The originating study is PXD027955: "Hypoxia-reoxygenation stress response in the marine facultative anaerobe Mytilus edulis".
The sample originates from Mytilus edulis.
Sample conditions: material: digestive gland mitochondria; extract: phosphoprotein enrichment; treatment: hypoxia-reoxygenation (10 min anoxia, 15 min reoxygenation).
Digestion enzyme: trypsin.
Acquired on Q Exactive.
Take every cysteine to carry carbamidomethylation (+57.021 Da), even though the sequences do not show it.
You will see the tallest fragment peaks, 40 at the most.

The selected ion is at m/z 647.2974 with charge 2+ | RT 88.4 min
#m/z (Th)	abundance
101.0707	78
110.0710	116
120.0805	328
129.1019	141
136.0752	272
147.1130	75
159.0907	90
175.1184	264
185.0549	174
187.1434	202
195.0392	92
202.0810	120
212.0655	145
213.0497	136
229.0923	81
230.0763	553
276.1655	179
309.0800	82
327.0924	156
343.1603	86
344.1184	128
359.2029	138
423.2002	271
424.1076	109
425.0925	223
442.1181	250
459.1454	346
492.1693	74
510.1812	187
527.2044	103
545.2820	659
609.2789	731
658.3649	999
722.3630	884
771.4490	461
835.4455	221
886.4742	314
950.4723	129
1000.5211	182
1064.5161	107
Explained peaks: Imm-W at 159.09, y1 at 175.12, a2 at 202.08, b2-H2O at 212.07, b2-NH3 at 213.05, int. NN at 229.09, b2 at 230.08, y2 at 276.17, b3-NH3 at 327.09, int. NDI at 343.16, b3 at 344.12, y3-CH4SO at 359.20, y3 at 423.20, b4-NH3 at 442.12, b4 at 459.15, y4-CH4SO at 545.28, y4 at 609.28, y5-CH4SO at 658.36, y5 at 722.36, y6-CH4SO at 771.45, y6 at 835.45, y7-CH4SO at 886.47, y7 at 950.47, y8-CH4SO at 1000.52, y8 at 1064.52
Proposed sequence: DNNDILWM(ox)TR
Reliability: very high
Competing matches: none in contention
Mods: oxidation on M8
Formula: C54H84N16O19S
Theoretical neutral mass: 1292.5819 Da
Precursor error: -1.3 ppm
Order taken from the database: D1-N2